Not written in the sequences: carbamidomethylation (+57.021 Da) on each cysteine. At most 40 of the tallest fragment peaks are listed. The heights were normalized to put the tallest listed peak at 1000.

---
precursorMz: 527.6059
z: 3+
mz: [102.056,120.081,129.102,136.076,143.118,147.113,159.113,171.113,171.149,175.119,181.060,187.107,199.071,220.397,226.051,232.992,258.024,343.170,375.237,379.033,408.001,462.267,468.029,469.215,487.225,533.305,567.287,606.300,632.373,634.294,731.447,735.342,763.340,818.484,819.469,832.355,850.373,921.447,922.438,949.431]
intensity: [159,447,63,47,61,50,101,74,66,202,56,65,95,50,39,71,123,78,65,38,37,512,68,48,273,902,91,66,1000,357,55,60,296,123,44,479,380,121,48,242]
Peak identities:
* 175.119 = y1
* 375.237 = y3
* 462.267 = y4
* 533.305 = y5
* 632.373 = y6
* 731.447 = y7
* 818.484 = y8
* 343.170 = b3
* 487.225 = b5
* 634.294 = b6
* 763.340 = b7
* 850.373 = b8
* 949.431 = b9
* 469.215 = b5-18
* 832.355 = b8-18
* 606.300 = a6
* 735.342 = a7
* 921.447 = a9
* 143.118 = int. VA-28
* 159.113 = int. SV-28
* 171.113 = int. VA
* 187.107 = int. SV
* 102.056 = E immonium
* 120.081 = F immonium
Candidate: RADGSFESVVASSLR [99%]
Calculated mass: 1579.7954 Da | Precursor mass error: +0.3 ppm | Backbone bonds with an ion: 10 of 14

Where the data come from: The proteins underwent trypsin digestion. Acquisition was done on Orbitrap Fusion. Peaks come from MaxQuant's processed lists, in which most multiply charged fragments are given as 1+.